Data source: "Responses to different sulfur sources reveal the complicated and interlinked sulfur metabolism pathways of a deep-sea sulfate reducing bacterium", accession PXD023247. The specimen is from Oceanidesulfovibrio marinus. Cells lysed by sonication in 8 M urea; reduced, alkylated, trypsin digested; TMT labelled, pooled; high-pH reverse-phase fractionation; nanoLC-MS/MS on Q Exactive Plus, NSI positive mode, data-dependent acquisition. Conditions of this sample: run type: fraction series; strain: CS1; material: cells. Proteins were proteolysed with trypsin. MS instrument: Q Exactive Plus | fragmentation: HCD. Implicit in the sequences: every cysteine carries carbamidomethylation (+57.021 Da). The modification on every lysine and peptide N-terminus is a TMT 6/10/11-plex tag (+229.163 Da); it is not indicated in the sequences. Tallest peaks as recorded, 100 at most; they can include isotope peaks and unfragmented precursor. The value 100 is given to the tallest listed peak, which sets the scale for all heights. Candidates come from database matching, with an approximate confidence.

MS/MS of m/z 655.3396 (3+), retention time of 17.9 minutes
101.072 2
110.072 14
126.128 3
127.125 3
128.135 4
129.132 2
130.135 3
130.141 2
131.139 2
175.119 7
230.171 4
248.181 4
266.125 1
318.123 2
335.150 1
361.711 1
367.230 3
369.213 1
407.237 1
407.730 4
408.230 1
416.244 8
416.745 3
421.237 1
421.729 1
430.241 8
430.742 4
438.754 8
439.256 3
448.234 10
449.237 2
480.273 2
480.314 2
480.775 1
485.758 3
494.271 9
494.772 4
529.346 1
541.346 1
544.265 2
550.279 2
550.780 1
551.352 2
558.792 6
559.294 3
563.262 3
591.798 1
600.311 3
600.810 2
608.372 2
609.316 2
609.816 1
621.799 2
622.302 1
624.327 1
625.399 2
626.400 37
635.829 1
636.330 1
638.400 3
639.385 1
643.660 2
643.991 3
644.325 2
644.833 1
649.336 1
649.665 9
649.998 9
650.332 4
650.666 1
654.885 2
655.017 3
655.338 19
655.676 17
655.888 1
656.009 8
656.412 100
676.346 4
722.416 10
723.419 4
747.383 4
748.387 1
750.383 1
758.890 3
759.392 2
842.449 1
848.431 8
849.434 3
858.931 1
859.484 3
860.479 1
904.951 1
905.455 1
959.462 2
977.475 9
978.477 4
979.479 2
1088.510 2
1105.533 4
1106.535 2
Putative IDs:
- HLAGNHQETALDICR - 99%
Mods: only the fixed ones
Formula: C79[13C]4H135N26[15N]O26S
Error: +3.7 ppm
Matched intensity: 57%
Cleavages seen: 14 of 14
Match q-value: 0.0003
Observed mass: 1962.997 Da
Matched peaks:
- y1, 175.119
- y2, 335.150
- y3, 448.234
- y4, 563.262
- y5, 676.346
- y6, 747.383
- y7, 848.431
- y8, 977.475
- y9, 1105.533
- y10++, 621.799
- b1, 367.230
- b2, 480.314
- b3, 551.352
- b4, 608.372
- b5, 722.416
- b5++, 361.711
- b6++, 430.241
- b7++, 494.271
- b8++, 558.792
- b9++, 609.316
- b12++, 758.890
- y2-NH3, 318.123
- y8-H2O, 959.462
- y9-NH3, 1088.510
- y9-H2O++, 544.265
- b6-NH3, 842.449
- b6-H2O++, 421.237
- b6-NH3++, 421.729
- b7-NH3++, 485.758
- b8-NH3++, 550.279
- b9-H2O++, 600.311
- b10-H2O++, 635.829
- b12-NH3++, 750.383
- precursor-H2O+++, 649.336
- precursor-NH3+++, 649.665
- precursor+++, 655.338
- HQ internal, 266.125
- Imm-Q, 101.072
- Imm-H, 110.072
- intact tag, 230.171
- tag reporter, 126.128
- tag reporter, 127.125
- tag reporter, 128.135
- tag reporter, 129.132
- tag reporter, 130.135
- tag reporter, 130.141
- tag reporter, 131.139
- b6++ iso1, 430.742
- y3 iso1, 449.237
- b7++ iso1, 494.772
- b8-NH3++ iso1, 550.780
- b8++ iso1, 559.294
- b9-H2O++ iso1, 600.810
- b9++ iso1, 609.816
- y10++ iso1, 622.302
- b10-H2O++ iso1, 636.330
- precursor-NH3+++ iso1, 649.998
- precursor-NH3+++ iso2, 650.332
- precursor-NH3+++ iso3, 650.666
- precursor+++ iso1, 655.676
- precursor+++ iso2, 656.009
- b5 iso1, 723.419
- y6 iso1, 748.387
- b12++ iso1, 759.392
- y7 iso1, 849.434
- y8 iso1, 978.477
- y8 iso2, 979.479
- y9 iso1, 1106.535